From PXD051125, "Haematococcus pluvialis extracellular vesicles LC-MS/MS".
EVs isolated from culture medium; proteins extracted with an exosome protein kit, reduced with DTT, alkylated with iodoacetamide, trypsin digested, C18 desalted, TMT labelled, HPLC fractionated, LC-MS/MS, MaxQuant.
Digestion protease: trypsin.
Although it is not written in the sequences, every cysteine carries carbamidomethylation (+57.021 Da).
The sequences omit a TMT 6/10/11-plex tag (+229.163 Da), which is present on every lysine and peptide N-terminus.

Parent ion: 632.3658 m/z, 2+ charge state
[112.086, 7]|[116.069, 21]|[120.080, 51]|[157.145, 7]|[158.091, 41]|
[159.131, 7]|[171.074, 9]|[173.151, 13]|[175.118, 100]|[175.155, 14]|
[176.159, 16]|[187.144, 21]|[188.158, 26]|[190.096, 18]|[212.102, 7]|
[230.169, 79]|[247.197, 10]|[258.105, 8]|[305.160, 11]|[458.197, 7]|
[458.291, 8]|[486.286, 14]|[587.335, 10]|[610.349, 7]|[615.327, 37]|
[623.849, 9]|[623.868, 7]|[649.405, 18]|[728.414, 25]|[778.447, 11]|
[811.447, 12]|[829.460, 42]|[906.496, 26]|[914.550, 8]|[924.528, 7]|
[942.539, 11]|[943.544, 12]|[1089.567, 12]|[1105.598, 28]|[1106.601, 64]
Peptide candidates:
1) QQEITLFR (very strong, 99%)
Formula: C54[13C]4H95N14[15N]O16; Monoisotopic mass: 1262.7186 Da; Explained intensity: 64%; Backbone bonds with an ion: 7 of 7; Protein match: Subunit of retromer complex (HaLaN_02858, A0A699YD05); Location: 200-207; Residues whose order the peaks leave open: none
Fragment matches:
175.118,y1
230.169,intact tag
120.080,immonium F
829.460,b5
158.091,y1-NH3
615.327,b3
906.496,y7
728.414,b4
649.405,y5
486.286,b2
811.447,b5-H2O
943.544,b6 iso1
305.160,y2-NH3
778.447,y6
942.539,b6
587.335,a3
623.849,parent-NH3^2+
458.291,a2
914.550,a6
924.528,b6-H2O
112.086,immonium R-NH3